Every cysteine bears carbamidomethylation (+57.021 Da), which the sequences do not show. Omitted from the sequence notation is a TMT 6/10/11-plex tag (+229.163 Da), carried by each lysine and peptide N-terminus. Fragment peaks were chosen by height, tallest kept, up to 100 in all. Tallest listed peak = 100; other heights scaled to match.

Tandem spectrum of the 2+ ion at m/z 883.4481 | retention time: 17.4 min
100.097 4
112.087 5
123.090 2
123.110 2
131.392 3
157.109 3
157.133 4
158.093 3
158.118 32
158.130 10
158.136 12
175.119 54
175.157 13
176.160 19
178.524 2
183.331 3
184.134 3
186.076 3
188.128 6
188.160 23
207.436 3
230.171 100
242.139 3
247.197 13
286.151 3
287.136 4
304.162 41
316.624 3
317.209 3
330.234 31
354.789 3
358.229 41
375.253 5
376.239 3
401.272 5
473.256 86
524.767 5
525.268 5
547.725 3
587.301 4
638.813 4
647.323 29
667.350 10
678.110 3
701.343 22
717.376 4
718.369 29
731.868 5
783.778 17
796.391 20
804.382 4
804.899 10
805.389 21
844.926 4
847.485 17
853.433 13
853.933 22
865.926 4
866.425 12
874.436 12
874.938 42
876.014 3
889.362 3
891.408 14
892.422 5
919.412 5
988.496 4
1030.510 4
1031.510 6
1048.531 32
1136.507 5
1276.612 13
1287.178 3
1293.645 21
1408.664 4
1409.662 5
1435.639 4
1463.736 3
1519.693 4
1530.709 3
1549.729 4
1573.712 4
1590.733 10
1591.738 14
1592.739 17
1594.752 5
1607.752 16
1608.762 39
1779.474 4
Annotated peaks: y1 +R at 175.119, y2 +E at 304.162, y5 +GKE at 847.485, y8 +NNW[Dioxidation] at 1293.645, y8 2+ at 647.323, y9 +D at 1408.664, b1 +Q at 358.229, b2 +D at 473.256, b3 +N at 587.301, b4 +N at 701.343, b5 +W[Dioxidation] at 919.412, b7 2+ +GK at 667.350, b8 2+ +E at 731.868, b9 2+ +E at 796.391, y1-H2O at 157.109, y1-NH3 at 158.093, y2-H2O at 286.151, y2-NH3 at 287.136, y6-NH3 at 1048.531, y6-NH3 2+ at 524.767, y8-NH3 at 1276.612, y8-NH3 2+ at 638.813, a1 at 330.234, precursor-H2O 2+ at 874.436, precursor-NH3 2+ at 874.938, immonium R-NH3 at 112.087, cleaved tag at 230.171, y6-NH3 2+ isotope at 525.268, y9 isotope at 1409.662
Best hit: QDNNW[Dioxidation]GKEER
ID confidence: 90%
Formula: C68[13C]8H118N20[15N]2O26 | Calculated mass: 1764.8797 Da | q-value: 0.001 | From protein: Galectin-3 (Lgals3, P16110) | Location: 191-200 | Organism: Mus musculus | Neutral mass: 1764.882 Da

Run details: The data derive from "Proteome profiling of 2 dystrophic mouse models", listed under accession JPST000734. The sample was obtained from Mus musculus. Experimental condition: strain: C57BL/6 background; material: tibialis anterior muscle; health: mixed: healthy and Duchenne muscular dystrophy models; time: 80 weeks of age; multiplexed genotypes: wild type, mdx, mdx52 (3 mice each); fraction: IEF fraction 61. The sample was digested using trypsin. Instrument: Q Exactive (fragmentation by HCD).